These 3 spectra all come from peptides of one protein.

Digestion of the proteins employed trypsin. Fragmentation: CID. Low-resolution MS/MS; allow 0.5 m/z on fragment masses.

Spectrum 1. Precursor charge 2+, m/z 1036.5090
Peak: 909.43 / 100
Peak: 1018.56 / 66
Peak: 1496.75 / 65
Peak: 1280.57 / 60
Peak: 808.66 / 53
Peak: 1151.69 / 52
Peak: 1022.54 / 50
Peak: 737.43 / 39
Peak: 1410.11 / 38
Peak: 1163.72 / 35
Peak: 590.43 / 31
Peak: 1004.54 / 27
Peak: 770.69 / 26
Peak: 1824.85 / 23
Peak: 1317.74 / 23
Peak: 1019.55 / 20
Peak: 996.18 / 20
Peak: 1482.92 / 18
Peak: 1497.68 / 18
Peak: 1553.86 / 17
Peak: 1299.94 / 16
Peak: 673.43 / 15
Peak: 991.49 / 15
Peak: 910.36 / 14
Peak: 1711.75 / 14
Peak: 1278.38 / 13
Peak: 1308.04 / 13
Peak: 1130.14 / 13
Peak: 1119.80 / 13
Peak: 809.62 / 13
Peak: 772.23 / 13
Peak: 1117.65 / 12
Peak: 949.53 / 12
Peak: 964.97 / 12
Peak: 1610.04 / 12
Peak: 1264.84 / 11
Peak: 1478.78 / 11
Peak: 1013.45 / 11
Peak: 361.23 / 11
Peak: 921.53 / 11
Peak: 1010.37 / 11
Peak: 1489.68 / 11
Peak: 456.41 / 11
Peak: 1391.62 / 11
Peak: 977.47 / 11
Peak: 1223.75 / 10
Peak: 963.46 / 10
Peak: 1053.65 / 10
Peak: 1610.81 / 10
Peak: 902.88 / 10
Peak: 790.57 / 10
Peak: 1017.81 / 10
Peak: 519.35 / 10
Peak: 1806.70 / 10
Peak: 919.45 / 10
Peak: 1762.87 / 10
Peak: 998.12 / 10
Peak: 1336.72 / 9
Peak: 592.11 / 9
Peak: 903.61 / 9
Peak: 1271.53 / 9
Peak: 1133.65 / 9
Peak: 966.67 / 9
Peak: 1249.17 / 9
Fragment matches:
y3	361.23
y5	519.35
y6	590.43
y7	737.43
y8	808.66
y9	909.43
y10	1022.54
y11	1151.69
y12	1280.57
y13	1410.11
y14	1496.75
y15	1610.04
b8	921.53
b10	1163.72
b11	1264.84
b13	1482.92
b14	1553.86
b16	1711.75
b17	1824.85
y8-H2O	790.57
y10-H2O	1004.54
y11-H2O	1133.65
y14-H2O	1478.78
b8-H2O	903.61
b12-H2O	1317.74
y8 isotope	809.62
y9 isotope	910.36
y14 isotope	1497.68
Likeliest peptide: FIDSLSEEELTAM(+15.99)AGTLTK
How sure: almost certain

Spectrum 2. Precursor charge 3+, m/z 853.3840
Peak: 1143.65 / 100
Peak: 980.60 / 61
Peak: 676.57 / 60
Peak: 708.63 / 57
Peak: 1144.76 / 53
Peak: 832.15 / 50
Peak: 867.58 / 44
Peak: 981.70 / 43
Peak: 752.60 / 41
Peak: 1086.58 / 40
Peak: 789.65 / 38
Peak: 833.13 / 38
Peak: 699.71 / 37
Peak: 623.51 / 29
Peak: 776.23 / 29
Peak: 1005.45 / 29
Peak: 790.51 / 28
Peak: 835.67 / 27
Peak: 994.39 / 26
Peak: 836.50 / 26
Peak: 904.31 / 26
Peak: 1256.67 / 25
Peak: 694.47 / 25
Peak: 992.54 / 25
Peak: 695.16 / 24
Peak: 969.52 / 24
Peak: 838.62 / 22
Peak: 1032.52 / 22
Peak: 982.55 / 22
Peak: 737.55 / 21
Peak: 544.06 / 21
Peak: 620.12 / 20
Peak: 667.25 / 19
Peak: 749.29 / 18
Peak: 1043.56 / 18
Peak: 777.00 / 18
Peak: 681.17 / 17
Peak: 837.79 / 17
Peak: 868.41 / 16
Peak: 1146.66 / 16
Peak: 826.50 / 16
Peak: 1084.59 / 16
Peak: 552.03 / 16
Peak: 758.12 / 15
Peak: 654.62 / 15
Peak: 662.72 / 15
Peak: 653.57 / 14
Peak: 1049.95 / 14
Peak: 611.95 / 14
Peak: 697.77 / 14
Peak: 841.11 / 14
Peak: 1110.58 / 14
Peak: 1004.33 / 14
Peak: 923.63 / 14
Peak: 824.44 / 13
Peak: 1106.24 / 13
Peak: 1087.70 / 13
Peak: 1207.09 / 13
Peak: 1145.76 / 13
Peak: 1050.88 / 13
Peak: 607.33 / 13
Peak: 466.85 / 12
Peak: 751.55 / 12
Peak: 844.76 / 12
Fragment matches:
y5	623.51
y6	752.60
y7	867.58
y8	980.60
y9	1143.65
y10	1256.67
y15^2+	923.63
y17^2+	1049.95
b8	969.52
b9	1084.59
b12^2+	708.63
b13^2+	789.65
b15^2+	904.31
b17^2+	1004.33
b7-NH3	824.44
y7 isotope	868.41
y8 isotope	981.70
y9 isotope	1144.76
Likeliest peptide: (-17.03)-QSDFDHKQDM(+15.99)ALYLDEAYLEK
How sure: almost certain

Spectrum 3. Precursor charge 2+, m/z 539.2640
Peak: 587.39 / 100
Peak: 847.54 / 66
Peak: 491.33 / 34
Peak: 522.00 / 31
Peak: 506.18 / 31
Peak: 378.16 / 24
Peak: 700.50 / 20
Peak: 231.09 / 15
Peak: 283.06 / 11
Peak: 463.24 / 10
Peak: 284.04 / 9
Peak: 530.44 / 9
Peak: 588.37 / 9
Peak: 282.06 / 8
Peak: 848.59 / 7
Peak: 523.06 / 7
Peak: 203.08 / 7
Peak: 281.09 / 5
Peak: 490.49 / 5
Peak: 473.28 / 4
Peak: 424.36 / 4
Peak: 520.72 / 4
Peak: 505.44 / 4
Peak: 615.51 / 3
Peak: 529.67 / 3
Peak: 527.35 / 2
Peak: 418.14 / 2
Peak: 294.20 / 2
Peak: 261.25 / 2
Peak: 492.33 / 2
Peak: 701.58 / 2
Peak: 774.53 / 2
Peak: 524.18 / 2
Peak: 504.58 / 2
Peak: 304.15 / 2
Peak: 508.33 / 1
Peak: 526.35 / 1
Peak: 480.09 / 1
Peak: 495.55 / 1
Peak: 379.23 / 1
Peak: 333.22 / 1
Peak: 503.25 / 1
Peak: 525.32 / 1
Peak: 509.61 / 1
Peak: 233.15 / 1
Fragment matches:
y5	587.39
y5^2+	294.20
y6	700.50
y7	847.54
y7^2+	424.36
b2	231.09
b3	378.16
b4	491.33
a2	203.08
a4	463.24
parent-H2O^2+	530.44
b3 isotope	379.23
b4 isotope	492.33
y6 isotope	701.58
y7 isotope	848.59
Likeliest peptide: TEFLPGEER
How sure: almost certain

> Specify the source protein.
Leucyl aminopeptidase (Aminopeptidase T) (SAMN02745229_00281, A0A1M5QEV9, Butyrivibrio fibrisolvens).

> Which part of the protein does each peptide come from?
FIDSLSEEELTAMAGTLTK (209-227), QSDFDHKQDMALYLDEAYLEK (284-304), TEFLPGEER (368-376).

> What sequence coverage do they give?
Residues covered: 49; residues in the protein: 666; coverage: 7%.